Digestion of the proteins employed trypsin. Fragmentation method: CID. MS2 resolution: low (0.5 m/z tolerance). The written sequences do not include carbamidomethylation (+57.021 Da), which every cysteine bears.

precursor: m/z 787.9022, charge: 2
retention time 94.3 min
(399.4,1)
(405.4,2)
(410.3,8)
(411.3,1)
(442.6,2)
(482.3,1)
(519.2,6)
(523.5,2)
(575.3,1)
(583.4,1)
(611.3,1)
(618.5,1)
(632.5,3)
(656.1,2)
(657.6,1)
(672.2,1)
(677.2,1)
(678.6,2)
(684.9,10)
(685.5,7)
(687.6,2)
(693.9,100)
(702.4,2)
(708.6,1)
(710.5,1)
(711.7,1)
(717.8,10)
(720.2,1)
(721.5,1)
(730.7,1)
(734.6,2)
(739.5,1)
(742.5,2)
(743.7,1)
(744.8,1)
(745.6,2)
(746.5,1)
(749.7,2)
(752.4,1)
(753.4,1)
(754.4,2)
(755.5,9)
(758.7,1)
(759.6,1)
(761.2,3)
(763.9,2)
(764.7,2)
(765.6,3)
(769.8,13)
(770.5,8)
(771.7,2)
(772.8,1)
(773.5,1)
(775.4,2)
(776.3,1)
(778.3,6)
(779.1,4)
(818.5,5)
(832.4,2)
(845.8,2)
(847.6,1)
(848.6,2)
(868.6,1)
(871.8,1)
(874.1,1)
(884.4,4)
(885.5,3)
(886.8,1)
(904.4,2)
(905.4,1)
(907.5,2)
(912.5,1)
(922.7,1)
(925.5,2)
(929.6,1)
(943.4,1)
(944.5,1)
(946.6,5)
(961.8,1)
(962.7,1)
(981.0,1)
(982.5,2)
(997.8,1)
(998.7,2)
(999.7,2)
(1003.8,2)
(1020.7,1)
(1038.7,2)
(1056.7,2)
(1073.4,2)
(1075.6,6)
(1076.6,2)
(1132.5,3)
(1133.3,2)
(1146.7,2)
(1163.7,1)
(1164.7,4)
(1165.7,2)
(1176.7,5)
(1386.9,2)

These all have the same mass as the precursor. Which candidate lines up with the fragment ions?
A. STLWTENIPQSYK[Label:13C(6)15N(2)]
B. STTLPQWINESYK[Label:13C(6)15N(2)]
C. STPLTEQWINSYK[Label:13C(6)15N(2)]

Answer: C

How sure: 99%
Matched peaks: 519.2 y4, 632.5 y5, 818.5 y6, 946.6 y7, 1075.6 y8, 1176.7 y9, 1386.9 y11, 693.9 y11++, 1056.7 b9, 684.9 y11-H2O++, 779.1 precursor-H2O++, 1076.6 y8 isotope